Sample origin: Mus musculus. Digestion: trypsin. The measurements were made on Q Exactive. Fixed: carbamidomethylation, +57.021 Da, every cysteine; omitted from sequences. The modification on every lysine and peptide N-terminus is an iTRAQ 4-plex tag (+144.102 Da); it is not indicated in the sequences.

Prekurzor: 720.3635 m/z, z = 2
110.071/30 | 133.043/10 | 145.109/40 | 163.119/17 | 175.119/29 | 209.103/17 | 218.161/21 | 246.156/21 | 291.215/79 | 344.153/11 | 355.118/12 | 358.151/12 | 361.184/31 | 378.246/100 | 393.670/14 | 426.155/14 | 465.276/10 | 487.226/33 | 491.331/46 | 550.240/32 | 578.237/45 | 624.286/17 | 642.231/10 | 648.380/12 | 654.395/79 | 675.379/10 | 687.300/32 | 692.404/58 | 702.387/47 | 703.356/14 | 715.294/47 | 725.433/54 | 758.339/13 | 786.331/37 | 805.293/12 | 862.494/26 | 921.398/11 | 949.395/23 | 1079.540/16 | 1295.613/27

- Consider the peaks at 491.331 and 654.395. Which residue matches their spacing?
  The residue matching the gap of 163.064 is tyrosine (Y), residue mass 163.063.

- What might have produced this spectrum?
  TDGCHAYLSK, very high

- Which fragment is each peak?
    110.071 immonium H
  133.043 immonium C(cam)
  145.109 whole tag
  209.103 internal HA
  218.161 a1
  246.156 b1
  291.215 y1
  355.118 internal GCH
  358.151 b5^2+
  361.184 b2
  378.246 y2
  393.670 b6^2+
  426.155 internal GCHA
  491.331 y3
  550.240 a4
  578.237 b4
  654.395 y4
  687.300 a5
  715.294 b5
  725.433 y5
  758.339 a6
  786.331 b6
  862.494 y6
  921.398 a7
  949.395 b7
  1079.540 y8

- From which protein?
  Adenylyl cyclase-associated protein 1 (Cap1, P40124), residues 412 to 421.

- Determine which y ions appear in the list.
  y1, y2, y3, y4, y5, y6 and y8.

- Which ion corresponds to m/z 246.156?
  m/z 246.156, ion b1, the first residue (T), charge 1+.

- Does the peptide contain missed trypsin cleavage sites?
  Zero.